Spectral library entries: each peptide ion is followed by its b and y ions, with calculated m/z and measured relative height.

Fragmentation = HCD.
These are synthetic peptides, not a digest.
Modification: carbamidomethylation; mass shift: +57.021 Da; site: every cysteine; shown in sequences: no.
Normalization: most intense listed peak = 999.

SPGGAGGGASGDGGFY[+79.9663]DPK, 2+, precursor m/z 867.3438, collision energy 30
147.113 50 y1
185.092 70 b2
242.114 50 b3
244.166 999 y2
299.135 100 b4
359.193 30 y3
370.172 150 b5
427.194 30 b6
484.215 10 b7
541.237 40 b8
602.222 40 y4
612.274 80 b9
699.306 50 b10
746.791 30 y16++
749.291 30 y5
756.327 10 b11
775.301 40 y17++
806.312 50 y6
823.828 170 y18++
863.333 230 y7
871.354 100 b12
978.360 30 y8
985.397 20 b14
1035.382 110 y9
1122.414 190 y10
1193.451 70 y11
1250.473 90 y12
1307.494 90 y13
1364.516 160 y14
1435.553 40 y15
1490.522 170 b17
1492.574 20 y16
1549.595 60 y17

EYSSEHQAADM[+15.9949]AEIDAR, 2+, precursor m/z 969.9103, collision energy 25
175.119 71 y1
246.156 999 y2
361.183 166 y3
474.267 143 y4
596.220 48 b5
603.310 71 y5
672.304 476 y12++
674.347 48 y6
733.279 285 b6
736.825 71 y13++
780.341 119 y14++
821.382 262 y7
823.857 380 y15++
861.337 285 b7
905.389 214 y16++
932.374 214 b8
936.409 190 y8
1003.412 166 b9
1007.446 214 y9
1078.483 380 y10
1118.438 214 b10
1206.542 357 y11
1265.474 24 b11
1336.511 48 b12
1343.601 190 y12
1465.554 95 b13
1578.638 48 b14
1693.665 404 b15

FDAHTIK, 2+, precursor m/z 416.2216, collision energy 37
147.113 999 y1
249.655 200 y4++
260.197 200 y2
263.103 460 b2
285.174 110 y5++
342.687 50 y6++
361.245 589 y3
471.199 180 b4
498.303 280 y4
569.341 230 y5
572.246 140 b5
684.367 330 y6

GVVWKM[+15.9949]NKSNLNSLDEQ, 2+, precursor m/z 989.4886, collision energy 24
147.076 79 y1
157.097 32 b2
256.166 174 b3
276.119 79 y2
391.146 95 y3
442.245 127 b4
504.230 79 y4
570.340 48 b5
591.262 127 y5
637.340 16 b11++
694.361 32 b12++
705.305 127 y6
717.375 79 b6
737.877 63 b13++
768.870 127 y13++
794.419 254 b14++
818.389 79 y7
831.418 63 b7
851.933 999 b15++
861.909 396 y14++
911.444 238 y15++
916.454 777 b16++
932.432 63 y8
959.513 143 b8
1019.464 95 y9
1046.545 63 b9
1147.559 63 y10
1160.588 95 b10
1261.602 111 y11
1273.672 190 b11
1387.715 174 b12
1408.637 174 y12
1474.747 63 b13
1536.732 95 y13
1587.831 48 b14
1702.858 32 b15
1722.812 32 y14